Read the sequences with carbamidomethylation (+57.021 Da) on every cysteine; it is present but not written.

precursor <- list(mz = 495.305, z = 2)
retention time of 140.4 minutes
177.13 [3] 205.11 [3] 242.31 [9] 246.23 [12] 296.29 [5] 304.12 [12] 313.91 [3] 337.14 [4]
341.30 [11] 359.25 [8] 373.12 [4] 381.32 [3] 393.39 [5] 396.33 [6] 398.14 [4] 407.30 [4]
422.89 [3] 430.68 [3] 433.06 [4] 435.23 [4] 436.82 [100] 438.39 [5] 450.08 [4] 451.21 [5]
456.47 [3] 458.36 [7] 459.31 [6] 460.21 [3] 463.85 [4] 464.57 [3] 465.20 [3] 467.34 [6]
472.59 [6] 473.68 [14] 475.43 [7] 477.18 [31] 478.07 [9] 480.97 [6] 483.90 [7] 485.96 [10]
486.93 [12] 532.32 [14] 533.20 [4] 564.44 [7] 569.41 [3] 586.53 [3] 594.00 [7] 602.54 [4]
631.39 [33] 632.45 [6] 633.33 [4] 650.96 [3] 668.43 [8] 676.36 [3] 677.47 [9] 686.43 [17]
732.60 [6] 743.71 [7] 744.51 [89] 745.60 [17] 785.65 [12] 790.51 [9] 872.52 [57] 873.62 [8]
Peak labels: y2 at 246.23 | y3 at 359.25 | y4 at 458.36 | y6 at 686.43 | y7 at 785.65 | b2 at 205.11 | b3 at 304.12 | b5 at 532.32 | b6 at 631.39 | b7 at 744.51 | b8 at 872.52 | b8^2 at 436.82 | y3-H2O at 341.30 | y6-H2O at 668.43 | a2 at 177.13 | b5+i at 533.20 | b6+i at 632.45 | b7+i at 745.60 | b8+i at 873.62
Candidates:
  GFVDLVIKV, very high, 99%
PTMs: none; Chemical formula: C48H80N10O12; Matched intensity: 61%; Bond coverage: 6 of 8; Precursor neutral mass: 988.595 Da; Cleavage: one end was not made by the enzyme; Stretches of unproven order: G1-F2, D4-L5

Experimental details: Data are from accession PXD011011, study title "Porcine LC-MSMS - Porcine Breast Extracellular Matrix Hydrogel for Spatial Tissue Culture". Species: Sus scrofa domesticus. Experimental condition: material: decellularized breast fatty tissue extracellular matrix. Proteins were subjected to digestion with trypsin. Mass spectrometer: LTQ Orbitrap Elite. MS2 resolution: low (0.5 m/z tolerance).